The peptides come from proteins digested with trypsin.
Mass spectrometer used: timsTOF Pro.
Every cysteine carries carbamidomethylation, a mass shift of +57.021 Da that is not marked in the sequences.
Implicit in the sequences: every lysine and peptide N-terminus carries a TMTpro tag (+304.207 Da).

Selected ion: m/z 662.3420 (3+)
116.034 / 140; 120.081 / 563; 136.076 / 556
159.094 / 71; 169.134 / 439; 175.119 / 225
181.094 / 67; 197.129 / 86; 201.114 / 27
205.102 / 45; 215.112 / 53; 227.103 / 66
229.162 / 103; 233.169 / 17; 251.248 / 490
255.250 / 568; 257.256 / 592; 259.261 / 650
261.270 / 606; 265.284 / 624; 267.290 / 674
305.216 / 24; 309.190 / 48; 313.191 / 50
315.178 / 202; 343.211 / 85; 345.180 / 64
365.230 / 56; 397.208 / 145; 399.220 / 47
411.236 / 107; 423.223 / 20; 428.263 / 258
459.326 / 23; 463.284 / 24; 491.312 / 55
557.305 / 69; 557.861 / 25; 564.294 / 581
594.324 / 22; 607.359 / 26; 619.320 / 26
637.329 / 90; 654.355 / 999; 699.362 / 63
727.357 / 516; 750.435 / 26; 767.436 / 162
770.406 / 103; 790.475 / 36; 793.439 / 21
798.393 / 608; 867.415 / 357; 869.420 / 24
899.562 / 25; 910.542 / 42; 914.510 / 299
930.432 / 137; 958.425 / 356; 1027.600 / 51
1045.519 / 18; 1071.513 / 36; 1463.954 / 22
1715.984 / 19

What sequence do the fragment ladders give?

A precursor at m/z 662.3420 with charge 3+ means a neutral mass of 1984.004 Da.

y ions: C-terminus first, starting mass water plus a proton (19.018):
y1 175.119: +156.101 = R
y 428.263: +253.144 = possibly P + R (order not shown)
y 557.305: +129.042 = E
y 654.355: +97.050 = P
y 767.436: +113.081 = L/I
y 914.510: +147.074 = F
y 1027.600: +113.090 = L/I
Delta (MH+ - last y): 957.41 = a gap (residues unknown)

Reading from the N-terminal end, the b series starts at a proton (1.007):
b 564.294: +563.287 = possibly C(+57.02) + V, or M + Q, after taking off the terminal +304.21 (order not shown)
b 727.357: +163.063 = Y
b 798.393: +71.036 = A
b 958.425: +160.032 = C(+57.02)
b 1071.513: +113.088 = L/I

These singly charged ions give only part of the sequence: (563.287 Da)YACLFLPE(253.144 Da)R. Mass does not tell L from I, so L stands for either.

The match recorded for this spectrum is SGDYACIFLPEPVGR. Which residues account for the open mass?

Gap 563.287 -> (tmtpro)-SGD (563.288)
Gap 253.144 -> PVG (253.143)
Total: 1984.005 Da calculated, 1984.004 Da from the precursor.

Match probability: 0.99
Interpreted peaks: 175.119 -> y1+, 428.263 -> y4+, 557.305 -> y5+, 654.355 -> y6+, 767.436 -> y7+, 914.510 -> y8+, 1027.600 -> y9+, 594.324 -> y10++, 564.294 -> b3+, 727.357 -> b4+, 798.393 -> b5+, 958.425 -> b6+, 1071.513 -> b7+, 215.112 -> y2-NH3+, 411.236 -> y4-NH3+, 637.329 -> y6-NH3+, 699.362 -> a4+, 770.406 -> a5+, 930.432 -> a6+, 169.134 -> internal-PV-CO, 197.129 -> internal-PV, 227.103 -> internal-PE, 423.223 -> internal-PEPV, 120.081 -> imm F, 136.076 -> imm Y, 305.216 -> whole tag